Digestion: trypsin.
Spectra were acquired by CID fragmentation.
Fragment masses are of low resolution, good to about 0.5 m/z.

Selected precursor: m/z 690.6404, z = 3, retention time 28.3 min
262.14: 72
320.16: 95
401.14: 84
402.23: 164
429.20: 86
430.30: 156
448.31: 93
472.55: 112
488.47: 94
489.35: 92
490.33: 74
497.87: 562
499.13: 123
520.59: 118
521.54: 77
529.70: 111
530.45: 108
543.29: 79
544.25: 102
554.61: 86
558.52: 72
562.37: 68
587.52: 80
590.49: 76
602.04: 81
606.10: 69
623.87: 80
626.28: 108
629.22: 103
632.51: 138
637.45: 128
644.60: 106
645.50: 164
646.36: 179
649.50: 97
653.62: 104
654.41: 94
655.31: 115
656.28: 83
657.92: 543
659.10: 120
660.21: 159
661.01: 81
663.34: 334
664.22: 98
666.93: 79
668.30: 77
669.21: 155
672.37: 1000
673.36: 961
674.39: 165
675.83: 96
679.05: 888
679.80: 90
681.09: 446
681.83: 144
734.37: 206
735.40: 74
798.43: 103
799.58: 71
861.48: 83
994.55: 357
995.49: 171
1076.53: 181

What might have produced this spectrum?
EGDKDMANTNPYAGTQTEK
Assignment confidence: 0.99

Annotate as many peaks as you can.
y6+ (663.34); y7+ (734.37); y9+ (994.55); y9++ (497.87); y16+++ (590.49); b4+ (430.30); b8+ (861.48); b10+ (1076.53); b11++ (587.52); y6-NH3+ (646.36); a4+ (402.23); y6+ iso1 (664.22); y7+ iso1 (735.40); y9+ iso1 (995.49)

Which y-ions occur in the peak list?
y6, y7, y9 and y16.